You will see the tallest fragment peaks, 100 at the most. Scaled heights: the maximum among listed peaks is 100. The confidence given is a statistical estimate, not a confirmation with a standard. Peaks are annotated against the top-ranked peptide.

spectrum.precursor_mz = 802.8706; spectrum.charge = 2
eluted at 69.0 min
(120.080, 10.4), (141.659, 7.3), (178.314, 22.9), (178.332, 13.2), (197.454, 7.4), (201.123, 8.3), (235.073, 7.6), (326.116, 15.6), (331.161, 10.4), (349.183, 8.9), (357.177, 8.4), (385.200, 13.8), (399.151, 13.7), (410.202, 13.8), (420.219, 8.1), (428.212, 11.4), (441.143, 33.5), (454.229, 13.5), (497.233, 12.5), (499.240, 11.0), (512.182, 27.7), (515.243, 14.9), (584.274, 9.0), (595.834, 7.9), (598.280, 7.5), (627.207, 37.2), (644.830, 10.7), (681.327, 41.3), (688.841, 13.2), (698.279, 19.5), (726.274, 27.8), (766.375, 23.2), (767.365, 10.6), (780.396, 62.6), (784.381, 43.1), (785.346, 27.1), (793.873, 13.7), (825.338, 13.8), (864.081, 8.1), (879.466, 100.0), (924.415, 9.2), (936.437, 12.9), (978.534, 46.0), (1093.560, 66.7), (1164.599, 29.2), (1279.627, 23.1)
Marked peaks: 120.080 = imm F | 326.116 = b2 | 349.183 = y3 | 399.151 = int. PDAD | 420.219 = y4 | 441.143 = b3 | 512.182 = b4 | 627.207 = b5 | 681.327 = y6 | 688.841 = y13^2+ | 698.279 = a6 | 726.274 = b6 | 780.396 = y7 | 825.338 = b7 | 879.466 = y8 | 924.415 = b8 | 978.534 = y9 | 1093.560 = y10 | 1164.599 = y11 | 1279.627 = y12
ID: C(nem)PDADVVVNFASSR
How sure: confident
Modified residues: N-ethylmaleimide on C1 | Elemental formula: C68H105N19O24S | Monoisotopic mass: 1603.7301 Da | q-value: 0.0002 | Measured neutral mass: 1603.727 Da | Residues the ladder does not order: N9-F10, S12-R14

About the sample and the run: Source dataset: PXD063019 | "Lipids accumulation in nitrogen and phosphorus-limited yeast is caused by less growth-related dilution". The study covers Yarrowia lipolytica and Rhodotorula toruloides. Sample conditions: strain: IFO0880; material: cells; method: label-free data-dependent acquisition, Orbitrap Fusion Lumos. The peptides come from proteins digested with trypsin. Ion dissociation was performed by HCD.